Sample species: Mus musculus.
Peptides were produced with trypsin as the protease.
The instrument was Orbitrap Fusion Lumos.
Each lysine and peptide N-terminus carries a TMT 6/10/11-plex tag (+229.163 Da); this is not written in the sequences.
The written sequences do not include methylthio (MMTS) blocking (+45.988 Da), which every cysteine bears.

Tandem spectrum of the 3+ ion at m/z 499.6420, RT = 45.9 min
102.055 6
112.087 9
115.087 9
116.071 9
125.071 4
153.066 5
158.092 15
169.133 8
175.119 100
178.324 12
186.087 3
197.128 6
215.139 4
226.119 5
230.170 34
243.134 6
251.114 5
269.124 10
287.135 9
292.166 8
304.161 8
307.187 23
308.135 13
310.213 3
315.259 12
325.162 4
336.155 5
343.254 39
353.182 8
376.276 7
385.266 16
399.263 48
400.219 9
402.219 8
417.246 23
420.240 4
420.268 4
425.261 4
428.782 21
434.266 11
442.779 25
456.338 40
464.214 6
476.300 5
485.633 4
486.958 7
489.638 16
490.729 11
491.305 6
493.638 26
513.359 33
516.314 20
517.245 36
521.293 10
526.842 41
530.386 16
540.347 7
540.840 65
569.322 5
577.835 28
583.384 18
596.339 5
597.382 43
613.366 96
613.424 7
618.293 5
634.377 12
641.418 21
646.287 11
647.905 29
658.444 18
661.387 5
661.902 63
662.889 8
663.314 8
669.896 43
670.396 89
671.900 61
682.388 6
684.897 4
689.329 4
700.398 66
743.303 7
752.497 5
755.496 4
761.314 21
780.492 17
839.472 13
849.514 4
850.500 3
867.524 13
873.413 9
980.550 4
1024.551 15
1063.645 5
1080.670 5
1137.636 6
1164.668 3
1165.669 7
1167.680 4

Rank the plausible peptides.
LLGQRSPVLER, probability 99%

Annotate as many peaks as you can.
immonium E = 102.06 | immonium R-NH3 = 112.09 | y1-NH3 = 158.09 | int(PV-CO) = 169.13 | y1 = 175.12 | int(GQ) = 186.09 | int(PV) = 197.13 | int(LE-CO) = 215.14 | intact tag = 230.17 | int(LE) = 243.13 | y2-NH3 = 287.14 | y2 = 304.16 | y5²⁺ = 307.19 | int(PVL) = 310.21 | a1 = 315.26 | b1 = 343.25 | b5²⁺ = 399.26 | y3-NH3 = 400.22 | y3 = 417.25 | y7-NH3²⁺ = 420.24 | b6-NH3²⁺ = 434.27 | b6²⁺ = 442.78 | b2 = 456.34 | b7²⁺ = 491.31 | prec-H2O³⁺ = 493.64 | b3 = 513.36 | y4 = 516.31 | y9²⁺ = 521.29 | b8²⁺ = 540.84 | y10-NH3²⁺ = 569.32 | y10²⁺ = 577.84 | y5-NH3 = 596.34 | b9²⁺ = 597.38 | y5 = 613.37 | a4 = 613.42 | b4 = 641.42 | b10²⁺ = 661.90 | y6-H2O = 682.39 | y6 = 700.40 | b5-NH3 = 780.49 | y7-NH3 = 839.47 | b6-NH3 = 867.52 | y9-NH3 = 1024.55 | b8-NH3 = 1063.65 | b8 = 1080.67 | y10-NH3 = 1137.64

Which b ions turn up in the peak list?
b1, b2, b3, b4, b5, b6, b7, b8, b9 and b10.

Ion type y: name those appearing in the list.
y1, y2, y3, y4, y5, y6, y9 and y10.

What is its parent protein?
Synaptopodin (Synpo, Q8CC35), residues 530 to 540.

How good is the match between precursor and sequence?
The calculated m/z equals 499.6419; accordingly, the error equals +0.3 ppm.